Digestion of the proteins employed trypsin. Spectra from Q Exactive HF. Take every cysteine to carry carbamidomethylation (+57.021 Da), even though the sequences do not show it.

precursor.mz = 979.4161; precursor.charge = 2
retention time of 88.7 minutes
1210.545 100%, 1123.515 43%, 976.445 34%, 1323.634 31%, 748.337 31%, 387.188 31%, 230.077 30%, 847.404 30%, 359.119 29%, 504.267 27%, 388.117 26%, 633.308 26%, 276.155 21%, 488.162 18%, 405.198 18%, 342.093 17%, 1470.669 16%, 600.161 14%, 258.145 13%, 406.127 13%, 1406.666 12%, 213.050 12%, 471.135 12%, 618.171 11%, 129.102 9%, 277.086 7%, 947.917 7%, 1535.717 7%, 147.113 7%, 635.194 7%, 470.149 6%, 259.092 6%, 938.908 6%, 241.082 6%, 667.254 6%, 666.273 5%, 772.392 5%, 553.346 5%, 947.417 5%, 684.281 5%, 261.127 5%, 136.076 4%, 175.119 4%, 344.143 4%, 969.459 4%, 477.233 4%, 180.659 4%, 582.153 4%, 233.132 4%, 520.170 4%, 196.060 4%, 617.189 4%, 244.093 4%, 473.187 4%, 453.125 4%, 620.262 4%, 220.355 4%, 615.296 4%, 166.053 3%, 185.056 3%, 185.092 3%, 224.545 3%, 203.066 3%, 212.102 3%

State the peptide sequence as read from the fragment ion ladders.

The neutral mass of the precursor (m/z 979.4161, 2+) is 1956.818 Da.

Here is the y series, read from the C-terminus and starting from water plus a proton (19.018):
y1 147.113: +128.095 = K
y2 276.155: +129.042 = E
y3 405.198: +129.043 = E
y4 504.267: +99.069 = V
y5 633.308: +129.041 = E
y6 748.337: +115.029 = D
y7 847.404: +99.067 = V
y8 976.445: +129.041 = E
y9 1123.515: +147.070 = F
y10 1210.545: +87.030 = S
y11 1323.634: +113.089 = L/I
y12 1470.669: +147.035 = M(+15.99)
MH+ minus the last y ion: 487.16 = residues not identified by this step

b series, read from the N-terminus, beginning at a proton (1.007):
b2 230.077: +229.070 = a gap consistent with D + N
b3 359.119: +129.042 = E
b4 488.162: +129.043 = E
b5 635.194: +147.032 = M(+15.99)

That gives <gap 229.070>EEM[Oxidation]LSFEVDEVEEK; these steps do not settle the rest. Any L could be I.

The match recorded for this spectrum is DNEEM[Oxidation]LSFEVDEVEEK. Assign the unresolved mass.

229.070 = DN (calculated 229.070)
Peptide mass: 1956.815 Da (calculated).

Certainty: secure, 99%
Fragment annotation:
129.10: y1-H2O
147.11: y1
213.05: b2-NH3
230.08: b2
233.13: int M[Oxidation]L-CO
241.08: int EE-H2O
244.09: int NE
258.15: y2-H2O
259.09: int EE
261.13: int M[Oxidation]L
276.16: y2
277.09: int EM[Oxidation]
342.09: b3-NH3
344.14: int EVD
359.12: b3
387.19: y3-H2O
388.12: int EEM[Oxidation]-H2O
405.20: y3
406.13: int EEM[Oxidation]
470.15: b4-H2O
471.14: b4-NH3
473.19: int EVDE
477.23: int LSFE
488.16: b4
504.27: y4
520.17: int NEEM[Oxidation]
615.30: y5-H2O
617.19: b5-H2O
618.17: b5-NH3
633.31: y5
635.19: b5
684.28: b6-CH4SO
748.34: y6
847.40: y7
947.42: precursor-CH4SO²⁺
947.92: precursor-CH4SO²⁺ 13C
976.45: y8
1123.52: y9
1210.55: y10
1323.63: y11
1406.67: y12-CH4SO
1470.67: y12
1535.72: y13-CH4SO